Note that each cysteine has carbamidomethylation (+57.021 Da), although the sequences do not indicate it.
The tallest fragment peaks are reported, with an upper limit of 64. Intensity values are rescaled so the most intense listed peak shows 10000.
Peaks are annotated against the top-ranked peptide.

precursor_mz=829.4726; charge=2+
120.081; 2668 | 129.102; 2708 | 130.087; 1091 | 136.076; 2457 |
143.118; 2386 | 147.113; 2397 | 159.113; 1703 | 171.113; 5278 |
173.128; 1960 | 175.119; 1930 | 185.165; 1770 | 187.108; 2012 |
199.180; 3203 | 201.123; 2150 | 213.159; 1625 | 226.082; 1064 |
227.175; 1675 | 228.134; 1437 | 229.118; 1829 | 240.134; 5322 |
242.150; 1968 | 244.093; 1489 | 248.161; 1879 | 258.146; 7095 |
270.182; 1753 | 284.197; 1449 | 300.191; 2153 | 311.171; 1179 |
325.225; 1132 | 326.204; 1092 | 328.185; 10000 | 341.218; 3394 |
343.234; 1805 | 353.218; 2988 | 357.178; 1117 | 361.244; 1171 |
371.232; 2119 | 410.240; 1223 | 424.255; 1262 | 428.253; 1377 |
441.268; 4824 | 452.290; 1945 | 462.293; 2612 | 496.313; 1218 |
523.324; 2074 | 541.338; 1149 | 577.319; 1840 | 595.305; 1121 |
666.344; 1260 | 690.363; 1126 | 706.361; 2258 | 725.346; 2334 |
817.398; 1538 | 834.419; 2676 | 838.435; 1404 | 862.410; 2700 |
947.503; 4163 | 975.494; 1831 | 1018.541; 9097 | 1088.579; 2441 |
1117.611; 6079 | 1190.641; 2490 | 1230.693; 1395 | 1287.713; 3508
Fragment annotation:
ion	m/z
y1 +K	147.113
y2 +T	248.161
y3 +L	361.244
y4 +T	462.293
y5 +D	577.319
y6 +E	706.361
y7 +Q	834.419
y8 +L	947.503
y9 +A	1018.541
y10 +V	1117.611
y11 +L	1230.693
y12 +G	1287.713
b2 +VA	171.113
b3 +S	258.146
b4 +L	371.232
b5 +G	428.253
b6 +L	541.338
y1-H2O	129.102
y1-NH3	130.087
y3-H2O	343.234
y7-NH3	817.398
b3-H2O	240.134
b4-H2O	353.218
b5-H2O	410.240
b6-H2O	523.324
a2	143.118
SL-CO internal	173.128
LV-CO internal	185.165
SL internal	201.123
LV internal	213.159
LQ internal	242.150
GLV internal	270.182
LGL internal	284.197
GLVA internal	341.218
Proposed sequence: VASLGLVALQEDTLTK
Estimated confidence: almost certain
Also possible: none close
Modifications: none
Formula: C73H128N18O25
Monoisotopic mass: 1656.9298 Da
Precursor error: +0.5 ppm
Matched intensity: 59%
Observed mass: 1656.931 Da
Specificity: one end was not made by the enzyme
Stretches of unproven order: V1-A2

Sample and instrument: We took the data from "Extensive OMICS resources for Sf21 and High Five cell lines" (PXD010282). Species in the dataset: Spodoptera frugiperda and Trichoplusia ni. Sample conditions: strain: Sf21; material: cells; extract: tryptic peptides, high pH reversed-phase prefractionated; method: MaxQuant Andromeda peak list, HCD FTMS. The proteins underwent trypsin digestion. Fragment m/z values are singly charged equivalents where a charge could be assigned, and as recorded otherwise.